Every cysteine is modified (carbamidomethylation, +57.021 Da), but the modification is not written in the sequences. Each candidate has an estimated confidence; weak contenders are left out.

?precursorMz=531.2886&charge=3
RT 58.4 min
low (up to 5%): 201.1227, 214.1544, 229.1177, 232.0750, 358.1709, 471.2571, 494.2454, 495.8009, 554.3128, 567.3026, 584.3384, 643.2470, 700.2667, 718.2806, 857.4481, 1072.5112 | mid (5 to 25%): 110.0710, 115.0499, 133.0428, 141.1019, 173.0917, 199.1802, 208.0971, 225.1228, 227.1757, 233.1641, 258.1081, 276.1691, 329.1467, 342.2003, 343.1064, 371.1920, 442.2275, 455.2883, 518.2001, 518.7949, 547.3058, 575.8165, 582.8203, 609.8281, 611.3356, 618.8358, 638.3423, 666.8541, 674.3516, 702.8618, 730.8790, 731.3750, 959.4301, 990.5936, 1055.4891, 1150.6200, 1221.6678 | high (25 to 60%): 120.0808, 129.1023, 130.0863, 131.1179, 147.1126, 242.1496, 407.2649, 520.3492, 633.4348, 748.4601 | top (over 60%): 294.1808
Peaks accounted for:
  147.11 y1 +K
  294.18 y2 +F
  407.26 y3 +L
  520.35 y4 +L
  633.43 y5 +I
  748.46 y6 +D
  990.59 y7 +K(gg)
  495.80 y7++
  1150.62 y8 +C
  575.82 y8++
  1221.67 y9 +A
  611.34 y9++
  242.15 b2 +LQ
  371.19 b3 +E
  442.23 b4 +A
  959.43 b7 +CK(gg)D
  1072.51 b8 +I
  129.10 y1-H2O
  130.09 y1-NH3
  276.17 y2-H2O
  567.30 y8-NH3++
  666.85 y10-H2O++
  730.88 y11-H2O++
  731.38 y11-NH3++
  225.12 b2-NH3
  1055.49 b8-NH3
  214.15 a2
  199.18 internal-IL-CO
  201.12 internal-DI-CO
  227.18 internal-IL
  229.12 internal-DI
  232.08 internal-AC
  258.11 internal-QE
  329.15 internal-QEA
  342.20 internal-DIL
  358.17 internal-K(gg)D
  455.29 internal-DILL
  471.26 internal-K(gg)DI
  518.20 internal-CK(gg)D
  584.34 internal-K(gg)DIL
  120.08 imm(F)
  133.04 imm(C(cam))
Leading candidate: LQEACK(gg)DILLFK, 99%
Elemental formula: C71H118N18O21S | Calculated mass: 1590.8440 Da | Error: +0.0 ppm | Explained intensity: 78% | Backbone bonds with an ion: 10 of 11 | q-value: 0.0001 | Neutral mass: 1590.844 Da

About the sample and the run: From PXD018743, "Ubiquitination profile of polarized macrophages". The origin of the sample is Mus musculus. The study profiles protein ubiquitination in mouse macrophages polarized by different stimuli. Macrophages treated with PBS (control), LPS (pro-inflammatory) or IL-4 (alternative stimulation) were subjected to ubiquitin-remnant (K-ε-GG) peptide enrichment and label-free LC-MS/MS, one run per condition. Experimental condition: material: macrophages; treatment: lipopolysaccharide; extract: K-ε-GG ubiquitin remnant peptide enrichment. Proteolytic enzyme: trypsin. Peptides were fragmented with HCD and the spectra were recorded on Q Exactive.